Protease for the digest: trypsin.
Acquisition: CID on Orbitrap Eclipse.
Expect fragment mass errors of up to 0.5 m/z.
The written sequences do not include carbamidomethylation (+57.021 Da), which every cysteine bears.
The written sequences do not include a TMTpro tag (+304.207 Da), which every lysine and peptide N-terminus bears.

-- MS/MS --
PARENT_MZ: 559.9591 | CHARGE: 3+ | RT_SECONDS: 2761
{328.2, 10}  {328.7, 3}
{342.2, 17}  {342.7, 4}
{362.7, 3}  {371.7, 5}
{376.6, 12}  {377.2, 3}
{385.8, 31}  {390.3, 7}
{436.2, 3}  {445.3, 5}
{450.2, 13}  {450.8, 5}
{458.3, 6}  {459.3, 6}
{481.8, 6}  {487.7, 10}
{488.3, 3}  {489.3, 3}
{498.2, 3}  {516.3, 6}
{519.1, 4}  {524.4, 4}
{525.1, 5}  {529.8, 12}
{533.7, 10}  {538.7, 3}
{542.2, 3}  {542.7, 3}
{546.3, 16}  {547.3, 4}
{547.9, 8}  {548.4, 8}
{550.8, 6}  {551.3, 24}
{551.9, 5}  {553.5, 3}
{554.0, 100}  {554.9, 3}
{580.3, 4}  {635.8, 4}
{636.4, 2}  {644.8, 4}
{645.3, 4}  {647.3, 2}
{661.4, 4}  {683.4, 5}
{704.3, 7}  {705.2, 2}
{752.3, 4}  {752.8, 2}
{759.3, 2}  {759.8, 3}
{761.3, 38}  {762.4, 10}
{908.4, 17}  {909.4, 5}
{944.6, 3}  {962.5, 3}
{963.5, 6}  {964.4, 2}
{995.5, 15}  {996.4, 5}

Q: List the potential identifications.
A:
- LAGHSFGGQESGAR: 0.99

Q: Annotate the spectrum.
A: 554.0 is parent-H2O+++ | 761.3 is y8 | 385.8 is b5++ | 342.2 is b4++ | 908.4 is y9 | 546.3 is b3 | 995.5 is y10 | 450.2 is b6-H2O++ | 762.4 is y8 isotope | 487.7 is b7++ | 704.3 is y7 | 516.3 is b8++ | 909.4 is y9 isotope | 683.4 is b4 | 996.4 is y10 isotope | 519.1 is y5 | 580.3 is b9++ | 547.3 is b3 isotope | 498.2 is y10++ | 489.3 is b2 | 647.3 is y6 | 705.2 is y7 isotope

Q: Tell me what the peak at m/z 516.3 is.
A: The peak at m/z 516.3 is b8++: the first 8 residues (LAGHSFGG), charge 2+.

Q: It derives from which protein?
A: Salicylate hydroxylase (KY5_5906c, A0A291QHG2), residues 58 to 71.

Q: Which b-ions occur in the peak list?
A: b2, b3, b4, b5, b7, b8 and b9.

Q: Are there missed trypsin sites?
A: None were missed.